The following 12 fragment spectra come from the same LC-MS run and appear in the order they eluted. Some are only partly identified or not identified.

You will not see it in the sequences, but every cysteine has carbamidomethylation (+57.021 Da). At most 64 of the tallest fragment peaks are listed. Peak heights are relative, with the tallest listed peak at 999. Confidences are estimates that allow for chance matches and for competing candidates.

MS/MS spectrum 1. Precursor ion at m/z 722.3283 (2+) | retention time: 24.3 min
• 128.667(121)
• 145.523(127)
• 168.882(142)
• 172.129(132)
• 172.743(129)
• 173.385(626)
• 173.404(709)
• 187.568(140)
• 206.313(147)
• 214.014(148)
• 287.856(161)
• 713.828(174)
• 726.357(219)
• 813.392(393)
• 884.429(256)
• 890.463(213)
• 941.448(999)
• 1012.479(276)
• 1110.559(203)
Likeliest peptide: SETNAGASYAW(+31.99)VR - 0.35 / something else - 0.65
Interpreted peaks:
726.36	y5
813.39	y6
884.43	y7
941.45	y8
1012.48	y9
713.83	parent-NH3++

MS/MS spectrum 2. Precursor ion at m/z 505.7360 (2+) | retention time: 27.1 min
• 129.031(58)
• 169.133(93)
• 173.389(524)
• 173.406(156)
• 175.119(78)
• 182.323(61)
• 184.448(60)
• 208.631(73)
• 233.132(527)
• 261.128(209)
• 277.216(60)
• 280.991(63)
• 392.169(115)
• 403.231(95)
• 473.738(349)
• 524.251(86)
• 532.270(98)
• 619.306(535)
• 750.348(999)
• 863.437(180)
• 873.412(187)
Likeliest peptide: M(+15.99)LMSELN(+0.98)R - 0.95
Elemental formula: C40H71N11O15S2; Share of listed intensity explained: 69%; Protein's organism: Ferrimicrobium acidiphilum; Order not shown by the fragments: L6-N7
Interpreted peaks:
175.12	y1
403.23	y3
532.27	y4
619.31	y5
750.35	y6
863.44	y7
261.13	b2
392.17	b3
233.13	a2
473.74	parent-CH4SO++

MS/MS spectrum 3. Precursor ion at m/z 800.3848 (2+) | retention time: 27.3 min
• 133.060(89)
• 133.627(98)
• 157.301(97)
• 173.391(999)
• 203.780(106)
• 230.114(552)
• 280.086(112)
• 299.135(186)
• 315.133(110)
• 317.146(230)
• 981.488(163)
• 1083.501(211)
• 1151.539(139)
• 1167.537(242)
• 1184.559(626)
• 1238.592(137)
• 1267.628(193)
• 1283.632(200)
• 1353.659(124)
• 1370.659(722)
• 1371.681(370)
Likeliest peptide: TQSVTSQIDHGIEAN - 0.90
Elemental formula: C65H106N20O27; Share of listed intensity explained: 59%; Protein's organism: Ferrimicrobium acidiphilum; Order not shown by the fragments: T1-Q2, S6-I12, E13-A14
Interpreted peaks:
133.06	y1
1083.50	y10
1184.56	y11
1283.63	y12
1370.66	y13
230.11	b2
317.15	b3
1267.63	b12
315.13	y3-H2O
1167.54	y11-NH3
299.14	b3-H2O

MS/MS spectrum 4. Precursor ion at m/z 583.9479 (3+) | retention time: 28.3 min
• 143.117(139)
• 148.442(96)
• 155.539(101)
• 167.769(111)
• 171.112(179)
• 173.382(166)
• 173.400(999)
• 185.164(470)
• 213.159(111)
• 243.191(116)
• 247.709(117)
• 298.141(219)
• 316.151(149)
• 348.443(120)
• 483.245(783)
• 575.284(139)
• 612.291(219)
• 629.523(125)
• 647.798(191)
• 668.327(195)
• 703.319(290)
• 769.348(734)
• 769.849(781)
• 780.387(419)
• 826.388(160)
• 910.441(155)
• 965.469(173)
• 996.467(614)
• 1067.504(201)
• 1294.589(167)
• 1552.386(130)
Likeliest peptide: VIDQADFN(+0.98)DEEKLGR - 0.50 / something else - 0.50
Interpreted peaks:
612.29	y10++
1294.59	y11
647.80	y11++
769.35	y13++
213.16	b2
703.32	b12++
185.16	a2
769.85	y13++ M+1

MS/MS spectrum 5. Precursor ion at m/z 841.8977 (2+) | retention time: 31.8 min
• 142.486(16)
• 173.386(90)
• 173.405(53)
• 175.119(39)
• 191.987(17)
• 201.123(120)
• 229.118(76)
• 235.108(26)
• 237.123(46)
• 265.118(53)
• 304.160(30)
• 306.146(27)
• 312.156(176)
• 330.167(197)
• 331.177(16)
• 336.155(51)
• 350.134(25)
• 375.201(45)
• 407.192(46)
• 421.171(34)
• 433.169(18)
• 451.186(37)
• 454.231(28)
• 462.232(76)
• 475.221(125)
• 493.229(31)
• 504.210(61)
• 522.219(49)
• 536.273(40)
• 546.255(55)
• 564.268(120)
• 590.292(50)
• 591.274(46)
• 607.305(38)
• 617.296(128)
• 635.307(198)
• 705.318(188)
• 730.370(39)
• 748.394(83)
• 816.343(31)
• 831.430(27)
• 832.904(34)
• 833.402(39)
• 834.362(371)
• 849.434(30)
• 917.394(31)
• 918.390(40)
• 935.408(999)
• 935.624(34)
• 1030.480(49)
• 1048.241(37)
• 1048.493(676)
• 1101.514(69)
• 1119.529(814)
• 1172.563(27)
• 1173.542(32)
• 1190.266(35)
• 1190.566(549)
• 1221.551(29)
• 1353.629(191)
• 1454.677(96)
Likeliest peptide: DITYAALTENQ(+0.98)SAER - 0.60 / DITYAALTEN(+0.98)QSAER - 0.35
Protein's organism: Ferrimicrobium acidiphilum
Interpreted peaks, taking the likeliest candidate:
175.12	y1
304.16	y2
375.20	y3
462.23	y4
591.27	y5
705.32	y6
834.36	y7
935.41	y8
1048.49	y9
1119.53	y10
1190.57	y11
1353.63	y12
1454.68	y13
229.12	b2
330.17	b3
493.23	b4
564.27	b5
635.31	b6
748.39	b7
849.43	b8
816.34	y7-H2O
917.39	y8-H2O
1030.48	y9-H2O
1101.51	y10-H2O
1172.56	y11-H2O
1173.54	y11-NH3
312.16	b3-H2O
475.22	b4-H2O
546.26	b5-H2O
617.30	b6-H2O
831.43	b8-H2O
201.12	a2
536.27	a5
607.31	a6
235.11	int(YA)
237.12	int(TY-CO)
265.12	int(TY)
306.15	int(YAA)
336.16	int(TYA)
407.19	int(TYAA)

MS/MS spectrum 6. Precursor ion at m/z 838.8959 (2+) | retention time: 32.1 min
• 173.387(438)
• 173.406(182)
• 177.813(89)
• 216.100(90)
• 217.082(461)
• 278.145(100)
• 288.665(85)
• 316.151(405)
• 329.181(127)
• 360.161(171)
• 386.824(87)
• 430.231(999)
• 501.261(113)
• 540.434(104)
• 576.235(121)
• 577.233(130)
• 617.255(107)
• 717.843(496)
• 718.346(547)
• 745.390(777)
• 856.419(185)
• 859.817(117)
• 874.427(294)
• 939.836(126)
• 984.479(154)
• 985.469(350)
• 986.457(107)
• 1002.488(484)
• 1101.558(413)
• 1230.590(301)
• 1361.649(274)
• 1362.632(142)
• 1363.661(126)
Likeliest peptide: SEVMEVQEPFAPGQ(+0.98)K - 0.95
Elemental formula: C73H113N17O26S; Share of listed intensity explained: 63%; Protein's organism: Ferrimicrobium acidiphilum; Order not shown by the fragments: S1-E2, P9-F10, P12-K15
Interpreted peaks:
430.23	y4
501.26	y5
745.39	y7
874.43	y8
1002.49	y9
1101.56	y10
1230.59	y11
1361.65	y12
217.08	b2
316.15	b3
576.24	b5
856.42	y8-H2O
984.48	y9-H2O
985.47	y9-NH3
360.16	int(EVM)

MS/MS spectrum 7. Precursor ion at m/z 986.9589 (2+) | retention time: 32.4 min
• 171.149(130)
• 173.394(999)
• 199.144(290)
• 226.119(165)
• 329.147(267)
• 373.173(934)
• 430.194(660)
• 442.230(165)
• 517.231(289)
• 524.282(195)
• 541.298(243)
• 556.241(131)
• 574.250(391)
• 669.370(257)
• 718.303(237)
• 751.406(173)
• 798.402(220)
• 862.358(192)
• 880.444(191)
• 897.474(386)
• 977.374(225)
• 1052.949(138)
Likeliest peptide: VVVNDLGAEVDGSGSGSGPAGE - 0.90
Elemental formula: C80H129N23O35; Share of listed intensity explained: 70%; Protein's organism: Ferrimicrobium acidiphilum; Order not shown by the fragments: V3-E9, G12-S13, G14-S15, P19-E22
Interpreted peaks:
373.17	y4
430.19	y5
517.23	y6
574.25	y7
718.30	y9
862.36	y11
977.37	y12
199.14	b2
897.47	b9
556.24	y7-H2O
751.41	b8-NH3
880.44	b9-NH3
171.15	a2
226.12	int(GPA)
329.15	int(VND)
442.23	int(VNDL)

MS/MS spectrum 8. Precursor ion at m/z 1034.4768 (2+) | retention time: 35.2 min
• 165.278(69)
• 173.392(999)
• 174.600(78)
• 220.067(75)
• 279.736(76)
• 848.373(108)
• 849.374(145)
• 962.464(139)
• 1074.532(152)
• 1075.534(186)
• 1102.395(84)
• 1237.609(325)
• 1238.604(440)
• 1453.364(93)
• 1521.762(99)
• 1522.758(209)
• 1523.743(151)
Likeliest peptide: SSADGQGN(+0.98)IYLLDSDDQIR - 0.25 / SSADGQ(+0.98)GNIYLLDSDDQIR - 0.25 / something else - 0.50
Interpreted peaks, taking the likeliest candidate:
848.37	y7
1074.53	y9
1237.61	y10
1522.76	y13
1075.53	y9 M+1
1238.60	y10 M+1

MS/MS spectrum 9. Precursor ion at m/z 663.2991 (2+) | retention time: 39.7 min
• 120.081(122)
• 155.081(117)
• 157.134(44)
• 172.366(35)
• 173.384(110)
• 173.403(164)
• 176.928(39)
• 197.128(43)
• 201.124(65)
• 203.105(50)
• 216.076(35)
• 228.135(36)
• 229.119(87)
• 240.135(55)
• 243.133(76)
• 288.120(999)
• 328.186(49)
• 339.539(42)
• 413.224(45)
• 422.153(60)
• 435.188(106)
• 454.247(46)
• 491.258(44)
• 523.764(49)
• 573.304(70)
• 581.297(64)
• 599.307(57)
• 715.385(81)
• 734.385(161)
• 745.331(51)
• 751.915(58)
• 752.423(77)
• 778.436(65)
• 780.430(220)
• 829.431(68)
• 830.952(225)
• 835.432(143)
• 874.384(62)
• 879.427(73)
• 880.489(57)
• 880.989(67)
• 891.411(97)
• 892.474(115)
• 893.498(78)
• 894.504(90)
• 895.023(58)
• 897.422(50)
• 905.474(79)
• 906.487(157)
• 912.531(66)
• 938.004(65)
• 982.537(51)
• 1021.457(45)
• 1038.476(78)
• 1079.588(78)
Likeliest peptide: ELLNEYEFPGD - 0.70 / something else - 0.30
Interpreted peaks:
288.12	y3
435.19	y4
243.13	b2
599.31	b5
891.41	b7
1038.48	b8
581.30	b5-H2O
745.33	b6-NH3
874.38	b7-NH3
1021.46	b8-NH3
422.15	int(EYE)
120.08	imm. F

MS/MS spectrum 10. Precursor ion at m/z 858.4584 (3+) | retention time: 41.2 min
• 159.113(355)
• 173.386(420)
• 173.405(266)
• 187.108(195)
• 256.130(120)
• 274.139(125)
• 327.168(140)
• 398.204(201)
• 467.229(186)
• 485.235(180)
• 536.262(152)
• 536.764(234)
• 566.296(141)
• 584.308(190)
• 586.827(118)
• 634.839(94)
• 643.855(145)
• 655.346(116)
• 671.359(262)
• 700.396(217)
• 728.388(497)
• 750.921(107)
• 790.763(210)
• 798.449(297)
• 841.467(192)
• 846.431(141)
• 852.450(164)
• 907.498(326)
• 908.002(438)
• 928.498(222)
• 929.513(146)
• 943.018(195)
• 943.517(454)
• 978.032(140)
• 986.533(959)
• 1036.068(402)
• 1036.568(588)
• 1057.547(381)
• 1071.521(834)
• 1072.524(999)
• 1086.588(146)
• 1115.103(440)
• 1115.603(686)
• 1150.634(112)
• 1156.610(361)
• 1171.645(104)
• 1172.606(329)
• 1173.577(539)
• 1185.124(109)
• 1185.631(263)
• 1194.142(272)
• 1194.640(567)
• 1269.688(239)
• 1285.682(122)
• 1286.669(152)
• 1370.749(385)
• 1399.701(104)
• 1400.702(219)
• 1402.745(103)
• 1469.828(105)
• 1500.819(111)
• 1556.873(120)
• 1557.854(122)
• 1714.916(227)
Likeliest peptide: SVSAGTVSAVGTSVTLVESLGPHYVR - 0.99
Elemental formula: C112H185N31O38; Share of listed intensity explained: 59%; Protein's organism: Ferrimicrobium acidiphilum; Order not shown by the fragments: S1-V2, G11-T12, P22-R26
Interpreted peaks:
671.36	y5
728.39	y6
841.47	y7
928.50	y8
1057.55	y9
1156.61	y10
1269.69	y11
1370.75	y12
1469.83	y13
1556.87	y14
1714.92	y16
907.50	y17++
943.02	y18++
986.53	y19++
1036.07	y20++
1086.59	y21++
1115.10	y22++
1150.63	y23++
1194.14	y24++
187.11	b2
274.14	b3
978.03	y19-NH3++
1185.12	y24-H2O++
256.13	b3-H2O
327.17	b4-H2O
485.24	b6-H2O
584.31	b7-H2O
1185.63	b14-H2O
1286.67	b15-H2O
159.11	a2
852.45	parent-H2O+++
908.00	y17++ M+1
1036.57	y20++ M+1
1115.60	y22++ M+1
1194.64	y24++ M+1

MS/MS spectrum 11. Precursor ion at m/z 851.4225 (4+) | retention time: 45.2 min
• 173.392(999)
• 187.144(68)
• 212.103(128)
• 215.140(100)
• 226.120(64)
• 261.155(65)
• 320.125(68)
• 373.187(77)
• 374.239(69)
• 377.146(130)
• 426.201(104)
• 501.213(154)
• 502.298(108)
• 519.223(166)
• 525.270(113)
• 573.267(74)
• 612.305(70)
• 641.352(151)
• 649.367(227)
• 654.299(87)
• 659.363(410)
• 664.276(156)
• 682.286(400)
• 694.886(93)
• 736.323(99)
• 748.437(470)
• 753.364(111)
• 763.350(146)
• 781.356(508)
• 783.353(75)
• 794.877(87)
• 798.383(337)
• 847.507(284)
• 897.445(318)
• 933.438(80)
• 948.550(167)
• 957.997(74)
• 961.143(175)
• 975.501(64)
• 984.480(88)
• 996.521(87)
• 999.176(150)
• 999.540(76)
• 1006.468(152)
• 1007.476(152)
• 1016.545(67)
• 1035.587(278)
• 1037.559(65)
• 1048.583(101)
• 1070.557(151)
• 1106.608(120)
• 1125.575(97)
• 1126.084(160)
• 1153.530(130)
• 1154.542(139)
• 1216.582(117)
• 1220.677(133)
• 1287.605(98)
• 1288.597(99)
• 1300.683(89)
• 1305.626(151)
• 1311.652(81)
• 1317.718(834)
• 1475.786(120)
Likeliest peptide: SAW(+31.99)AAYVPGAFPDNVVSYSAPNASTVVFQLNK - 0.85 / something else - 0.15
Elemental formula: C156H228N38O48; Share of listed intensity explained: 60%; Protein's organism: Ferrimicrobium acidiphilum; Order not shown by the fragments: S1-W3, P8-A10, P12-Y18, N31-K32
Interpreted peaks:
261.16	y2
374.24	y3
502.30	y4
649.37	y5
748.44	y6
847.51	y7
948.55	y8
1035.59	y9
1106.61	y10
1220.68	y11
1317.72	y12
659.36	y12++
694.89	y13++
1475.79	y14
1125.58	y21++
1311.65	y25++
377.15	b3
519.22	b5
682.29	b6
781.36	b7
1006.47	b10
1153.53	b11
1300.68	y12-NH3
501.21	b5-H2O
664.28	b6-H2O
763.35	b7-H2O
212.10	int(PN)
226.12	int(PGA)
373.19	int(PGAF)
426.20	int(PDNV)
525.27	int(PDNVV)
1007.48	b10 M+1
1126.08	y21++ M+1
1154.54	b11 M+1

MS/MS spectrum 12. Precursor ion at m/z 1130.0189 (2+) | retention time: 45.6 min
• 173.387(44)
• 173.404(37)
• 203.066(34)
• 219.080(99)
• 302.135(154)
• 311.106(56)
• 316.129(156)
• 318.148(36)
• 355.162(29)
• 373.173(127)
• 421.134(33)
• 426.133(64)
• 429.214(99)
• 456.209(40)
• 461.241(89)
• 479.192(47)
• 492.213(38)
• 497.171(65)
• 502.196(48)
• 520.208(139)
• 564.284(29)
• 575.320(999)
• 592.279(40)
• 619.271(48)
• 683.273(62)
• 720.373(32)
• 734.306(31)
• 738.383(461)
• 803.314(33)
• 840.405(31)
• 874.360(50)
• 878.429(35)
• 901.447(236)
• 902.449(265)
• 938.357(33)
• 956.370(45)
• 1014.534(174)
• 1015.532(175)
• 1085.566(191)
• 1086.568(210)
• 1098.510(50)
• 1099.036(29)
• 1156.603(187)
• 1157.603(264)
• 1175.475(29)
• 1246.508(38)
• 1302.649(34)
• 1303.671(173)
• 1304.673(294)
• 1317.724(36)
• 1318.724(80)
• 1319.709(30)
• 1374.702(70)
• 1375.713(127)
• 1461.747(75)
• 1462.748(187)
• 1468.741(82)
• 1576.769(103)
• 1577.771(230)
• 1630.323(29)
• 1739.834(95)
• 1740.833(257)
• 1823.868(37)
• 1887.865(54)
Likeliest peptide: SDVAM(+15.99)YDSAFAALYYPW(+31.99)IK - 0.85 / something else - 0.15
Elemental formula: C106H147N21O32S; Share of listed intensity explained: 73%; Protein's organism: Ferrimicrobium acidiphilum; Order not shown by the fragments: S1-D2, P16-K19
Interpreted peaks:
575.32	y4
738.38	y5
901.45	y6
1014.53	y7
1085.57	y8
1156.60	y9
1303.67	y10
1374.70	y11
1461.75	y12
1576.77	y13
1739.83	y14
203.07	b2
302.14	b3
373.17	b4
520.21	b5
683.27	b6
956.37	b9
461.24	y3-NH3
355.16	b4-H2O
456.21	b5-CH4SO
502.20	b5-H2O
619.27	b6-CH4SO
938.36	b9-H2O
492.21	a5
219.08	int(AM(+15.99))
311.11	int(M(+15.99)Y)
316.13	int(PW(+31.99))
318.15	int(VAM(+15.99))
426.13	int(M(+15.99)YD)
429.21	int(PW(+31.99)I)
479.19	int(YPW(+31.99))
497.17	int(AM(+15.99)YD)
592.28	int(YPW(+31.99)I)
902.45	y6 M+1
1015.53	y7 M+1
1086.57	y8 M+1
1157.60	y9 M+1

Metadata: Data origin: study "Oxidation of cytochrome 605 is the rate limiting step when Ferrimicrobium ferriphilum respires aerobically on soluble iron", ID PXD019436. Sample from Ferrimicrobium acidiphilum DSM 19497. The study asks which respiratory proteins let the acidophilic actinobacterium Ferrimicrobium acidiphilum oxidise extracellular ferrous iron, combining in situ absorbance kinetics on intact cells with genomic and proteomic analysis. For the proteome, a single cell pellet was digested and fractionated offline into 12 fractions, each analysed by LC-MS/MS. Sample conditions: run type: fraction series; strain: DSM 19497; material: cells; fraction: basic reverse phase fraction 04. Proteins were digested with trypsin. The instrument was Orbitrap Fusion, and the fragmentation method was HCD.